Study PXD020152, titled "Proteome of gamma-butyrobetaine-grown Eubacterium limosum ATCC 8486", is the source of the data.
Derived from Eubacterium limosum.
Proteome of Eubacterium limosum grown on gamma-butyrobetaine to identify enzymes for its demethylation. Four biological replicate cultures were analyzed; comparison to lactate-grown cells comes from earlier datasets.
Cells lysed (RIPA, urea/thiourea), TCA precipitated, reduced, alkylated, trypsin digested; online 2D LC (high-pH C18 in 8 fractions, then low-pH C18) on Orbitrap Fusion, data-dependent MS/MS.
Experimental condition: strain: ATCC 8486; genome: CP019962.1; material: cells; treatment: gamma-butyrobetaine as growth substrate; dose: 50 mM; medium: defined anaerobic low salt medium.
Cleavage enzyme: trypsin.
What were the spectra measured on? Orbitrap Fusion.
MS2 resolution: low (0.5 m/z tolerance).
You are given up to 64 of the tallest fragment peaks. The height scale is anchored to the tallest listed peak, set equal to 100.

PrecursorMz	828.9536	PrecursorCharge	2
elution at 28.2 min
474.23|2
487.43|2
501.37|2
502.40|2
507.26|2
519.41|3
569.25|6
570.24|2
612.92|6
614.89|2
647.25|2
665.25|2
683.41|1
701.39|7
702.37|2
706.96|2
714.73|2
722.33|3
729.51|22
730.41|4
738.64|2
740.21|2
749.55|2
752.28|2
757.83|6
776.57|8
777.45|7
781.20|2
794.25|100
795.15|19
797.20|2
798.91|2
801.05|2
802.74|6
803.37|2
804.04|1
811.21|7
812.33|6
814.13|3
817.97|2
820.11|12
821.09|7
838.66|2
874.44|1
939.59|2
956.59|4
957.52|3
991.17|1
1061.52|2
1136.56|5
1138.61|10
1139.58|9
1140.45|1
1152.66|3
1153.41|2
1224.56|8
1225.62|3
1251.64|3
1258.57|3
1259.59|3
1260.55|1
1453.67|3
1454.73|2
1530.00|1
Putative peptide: KYNLPVLQPVGEDGK (confidence 0.90)
Chemical formula: C75H121N19O23
Precursor mass error: +2.6 ppm
Explained intensity: 18%
Bonds covered: 5 of 14
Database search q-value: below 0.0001
Protein: Isoleucine--tRNA ligase (ileS, A0AAC9W1N0)
Location: 334-348
Organism: Eubacterium limosum
Residues the ladder does not order: K1-N3, P5-Q8, P9-V10, G11-D13, G14-K15
Assignments: 701.39: y7; 1138.61: y11; 1251.64: y12 +L; 519.41: b4; 956.59: b8; 1152.66: b10 +PV; 1453.67: b13 +GED; 939.59: b8-17; 820.11: prec-18^2; 702.37: y7 13C; 957.52: b8 13C; 1139.58: y11 13C; 1454.73: b13 13C